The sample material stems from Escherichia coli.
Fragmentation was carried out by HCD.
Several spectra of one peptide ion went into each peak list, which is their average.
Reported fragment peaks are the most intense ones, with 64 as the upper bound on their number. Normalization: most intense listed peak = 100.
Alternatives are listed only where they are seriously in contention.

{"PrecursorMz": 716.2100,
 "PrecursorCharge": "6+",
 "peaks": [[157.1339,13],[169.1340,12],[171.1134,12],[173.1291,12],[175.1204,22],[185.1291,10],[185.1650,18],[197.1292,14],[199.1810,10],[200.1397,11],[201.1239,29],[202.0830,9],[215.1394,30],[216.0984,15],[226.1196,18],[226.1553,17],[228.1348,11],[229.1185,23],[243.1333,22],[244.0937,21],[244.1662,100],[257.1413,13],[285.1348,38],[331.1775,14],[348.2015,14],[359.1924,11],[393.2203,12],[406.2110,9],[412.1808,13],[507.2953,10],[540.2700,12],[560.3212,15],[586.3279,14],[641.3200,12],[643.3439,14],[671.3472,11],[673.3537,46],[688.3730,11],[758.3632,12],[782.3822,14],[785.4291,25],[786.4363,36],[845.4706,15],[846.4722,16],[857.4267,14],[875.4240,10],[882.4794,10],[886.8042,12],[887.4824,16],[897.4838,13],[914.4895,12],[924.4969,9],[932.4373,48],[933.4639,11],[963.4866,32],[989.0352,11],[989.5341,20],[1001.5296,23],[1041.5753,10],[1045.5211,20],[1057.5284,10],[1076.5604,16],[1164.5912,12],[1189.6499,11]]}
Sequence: HFTLKSDVLFN[Deamidated]FNKATLKPEGQAALDQLYSQLSNLDPK
Reliability: low
Lower-ranked matches: HFTLKSDVLFNFN[Deamidated]KATLKPEGQAALDQLYSQLSNLDPK (low)
Same sequence; the site is what is uncertain.
Fragment matches under the best match:
- 226.16: y2-H2O
- 244.17: y2
- 257.14: a2
- 285.13: b2
- 359.19: y3
- 406.21: b7-H2O 2+
- 412.18: int PEGQ
- 586.33: y5
- 673.35: y6
- 786.44: y7
- 914.49: y8
- 989.53: b17 2+
- 1001.53: y9
- 1041.58: b9
- 1045.52: y19 2+
- 1164.59: y10